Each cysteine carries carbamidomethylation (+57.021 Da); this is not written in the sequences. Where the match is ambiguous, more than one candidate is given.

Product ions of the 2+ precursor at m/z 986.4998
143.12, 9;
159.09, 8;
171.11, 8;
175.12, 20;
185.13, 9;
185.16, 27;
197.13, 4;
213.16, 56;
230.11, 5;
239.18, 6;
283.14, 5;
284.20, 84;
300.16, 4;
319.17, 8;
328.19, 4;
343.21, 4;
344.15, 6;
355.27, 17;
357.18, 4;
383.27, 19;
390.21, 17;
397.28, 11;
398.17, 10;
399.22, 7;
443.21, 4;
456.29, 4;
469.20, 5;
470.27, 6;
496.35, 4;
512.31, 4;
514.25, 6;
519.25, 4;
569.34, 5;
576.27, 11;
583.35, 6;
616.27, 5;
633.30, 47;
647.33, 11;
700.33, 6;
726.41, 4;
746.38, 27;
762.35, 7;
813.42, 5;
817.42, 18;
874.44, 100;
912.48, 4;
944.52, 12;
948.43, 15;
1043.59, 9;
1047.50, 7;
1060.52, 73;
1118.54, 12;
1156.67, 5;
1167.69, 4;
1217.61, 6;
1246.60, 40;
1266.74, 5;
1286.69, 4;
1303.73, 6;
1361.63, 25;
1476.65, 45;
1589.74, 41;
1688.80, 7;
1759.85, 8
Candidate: VLAVLDDWWGALGGEAGSR
Estimated confidence: 99%
Mods: none; Formula: C89H134N24O27; Theoretical neutral mass: 1970.9850 Da; Mass error: +0.0 ppm; Explained intensity: 81%; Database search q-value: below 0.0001; Protein match: N-acetyltransferase domain-containing protein (FRAAL3741, Q0RJC8); Organism: Frankia alni; Neutral mass: 1970.985 Da; Order not fixed by the main ion series: V1-L2, G17-S18
Annotation:
143.12, 9 = int. AV-CO;
159.09, 8 = imm. W;
171.11, 8 = int. AV;
175.12, 20 = y1;
185.13, 9 = int. LA;
185.16, 27 = a2;
197.13, 4 = ?;
213.16, 56 = b2;
230.11, 5 = ?;
239.18, 6 = ?;
283.14, 5 = ?;
284.20, 84 = b3;
300.16, 4 = ?;
319.17, 8 = y3;
328.19, 4 = int. VLD;
343.21, 4 = ?;
344.15, 6 = int. LDD;
355.27, 17 = a4;
357.18, 4 = int. LGGE;
383.27, 19 = b4;
390.21, 17 = y4;
397.28, 11 = int. LAVL;
398.17, 10 = ?;
399.22, 7 = int. AVLD;
443.21, 4 = int. VLDD;
456.29, 4 = ?;
469.20, 5 = ?;
470.27, 6 = ?;
496.35, 4 = b5;
512.31, 4 = ?;
514.25, 6 = ?;
519.25, 4 = y5;
569.34, 5 = ?;
576.27, 11 = y6;
583.35, 6 = ?;
616.27, 5 = y7-NH3;
633.30, 47 = y7;
647.33, 11 = ?;
700.33, 6 = ?;
726.41, 4 = b7;
746.38, 27 = y8;
762.35, 7 = ?;
813.42, 5 = ?;
817.42, 18 = y9;
874.44, 100 = y10;
912.48, 4 = b8;
944.52, 12 = ?;
948.43, 15 = ?;
1043.59, 9 = ?;
1047.50, 7 = ?;
1060.52, 73 = y11;
1118.54, 12 = ?;
1156.67, 5 = ?;
1167.69, 4 = ?;
1217.61, 6 = ?;
1246.60, 40 = y12;
1266.74, 5 = ?;
1286.69, 4 = ?;
1303.73, 6 = ?;
1361.63, 25 = y13;
1476.65, 45 = y14;
1589.74, 41 = y15;
1688.80, 7 = y16;
1759.85, 8 = y17

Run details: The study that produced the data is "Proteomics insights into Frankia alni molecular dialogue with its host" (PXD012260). Sample source (organism): Frankia alni ACN14a. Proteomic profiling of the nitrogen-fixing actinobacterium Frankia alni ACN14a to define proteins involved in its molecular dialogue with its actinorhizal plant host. Sample details: strain: ACN14a. Proteins were subjected to digestion with trypsin. The measurements were made on Q Exactive.